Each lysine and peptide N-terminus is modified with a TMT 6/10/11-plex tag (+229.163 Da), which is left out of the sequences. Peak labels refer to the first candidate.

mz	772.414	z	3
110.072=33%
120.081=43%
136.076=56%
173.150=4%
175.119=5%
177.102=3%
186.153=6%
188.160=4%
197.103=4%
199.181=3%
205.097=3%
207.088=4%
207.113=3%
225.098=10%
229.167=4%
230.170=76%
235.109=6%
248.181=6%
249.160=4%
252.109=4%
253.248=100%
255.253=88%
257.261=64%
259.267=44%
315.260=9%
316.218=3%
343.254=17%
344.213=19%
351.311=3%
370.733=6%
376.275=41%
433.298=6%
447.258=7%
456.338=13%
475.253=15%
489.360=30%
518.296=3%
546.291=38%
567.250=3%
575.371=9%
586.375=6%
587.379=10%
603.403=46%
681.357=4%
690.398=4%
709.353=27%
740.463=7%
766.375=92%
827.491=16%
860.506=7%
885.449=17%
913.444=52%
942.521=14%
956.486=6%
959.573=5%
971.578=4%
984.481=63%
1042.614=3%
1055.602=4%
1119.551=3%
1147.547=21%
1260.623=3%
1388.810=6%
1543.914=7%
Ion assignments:
y1 +K: 376.275
y2 +L: 489.360
y3 +N: 603.403
y4 +H: 740.463
y4(2+): 370.733
y5 +S: 827.491
y6 +D: 942.521
y7 +I: 1055.602
b1 +N: 344.213
b2 +M: 475.253
b3 +A: 546.291
b4 +Y: 709.353
b5 +G: 766.375
b6 +F: 913.444
b7 +A: 984.481
b8 +Y: 1147.547
b9 +L: 1260.623
y3-NH3: 586.375
a1: 316.218
a2: 447.258
a3: 518.296
a4: 681.357
a6: 885.449
a7: 956.486
a8: 1119.551
int. GF-CO: 177.102
int. SH-CO: 197.103
int. GF: 205.097
int. SH-H2O: 207.088
int. AY-CO: 207.113
int. SH: 225.098
int. AY: 235.109
int. HN: 252.109
imm(H): 110.072
imm(F): 120.081
imm(Y): 136.076
cleaved tag: 230.170
Suggested sequence: NMAYGFAYLIDSHNLK (prob. 99%)
Elemental formula: C101[13C]8H165N23[15N]2O28S | Calculated mass: 2314.2186 Da | Source protein: Nicotinamidase 2 (KIW84_063161, A0A9D4W6Y5) | Protein positions: 192-207 | Species: Pisum sativum | Observed mass: 2314.220 Da

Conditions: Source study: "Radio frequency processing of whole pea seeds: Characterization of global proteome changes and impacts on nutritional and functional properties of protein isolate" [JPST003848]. The sample material stems from Lathyrus oleraceus subsp. oleraceus. Protease: trypsin. Measured on Q Exactive.